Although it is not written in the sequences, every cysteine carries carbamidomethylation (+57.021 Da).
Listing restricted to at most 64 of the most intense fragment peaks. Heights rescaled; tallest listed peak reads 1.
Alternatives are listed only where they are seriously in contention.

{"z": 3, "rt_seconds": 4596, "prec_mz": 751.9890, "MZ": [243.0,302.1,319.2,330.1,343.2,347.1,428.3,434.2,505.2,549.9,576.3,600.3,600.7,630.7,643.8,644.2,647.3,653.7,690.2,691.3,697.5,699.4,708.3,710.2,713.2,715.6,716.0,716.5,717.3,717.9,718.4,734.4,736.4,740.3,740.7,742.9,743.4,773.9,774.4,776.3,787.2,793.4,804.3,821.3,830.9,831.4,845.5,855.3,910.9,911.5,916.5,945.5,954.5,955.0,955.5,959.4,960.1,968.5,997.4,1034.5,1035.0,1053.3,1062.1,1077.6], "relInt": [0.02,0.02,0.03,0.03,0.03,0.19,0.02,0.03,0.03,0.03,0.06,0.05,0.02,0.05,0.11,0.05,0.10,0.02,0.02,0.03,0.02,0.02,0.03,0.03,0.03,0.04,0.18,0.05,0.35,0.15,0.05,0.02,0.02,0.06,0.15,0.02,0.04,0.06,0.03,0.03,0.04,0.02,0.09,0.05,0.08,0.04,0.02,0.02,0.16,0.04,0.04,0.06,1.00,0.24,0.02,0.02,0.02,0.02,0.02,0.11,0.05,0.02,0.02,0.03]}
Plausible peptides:
1) WCSCNIFSTQDHAAAACVR [99%]
Modified residues: only the fixed ones; Chemical formula: C93H140N30O30S3; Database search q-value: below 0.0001; Observed mass: 2252.945 Da
Peak annotations: 319.2 a2, 347.1 b2, 549.9 y10(2+), 576.3 y5, 600.3 y11(2+), 643.8 y12(2+), 647.3 y6, 717.3 y13(2+), 773.9 y14(2+), 804.3 b13(2+) or b6-NH3, 821.3 b6, 910.9 b16(2+) or y16(2+), 945.5 y17-H2O(2+), 954.5 y17(2+), 1034.5 y18(2+)

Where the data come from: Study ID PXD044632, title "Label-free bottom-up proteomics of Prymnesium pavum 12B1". Sample species: Prymnesium parvum. Recorded for this sample: strain: 12B1; material: lyophilized cell pellet; extract: tryptic peptides (urea/SDS lysate). Digestion protease: trypsin. The spectra come from Orbitrap Fusion, and fragmentation was by CID. Expect fragment mass errors of up to 0.5 m/z.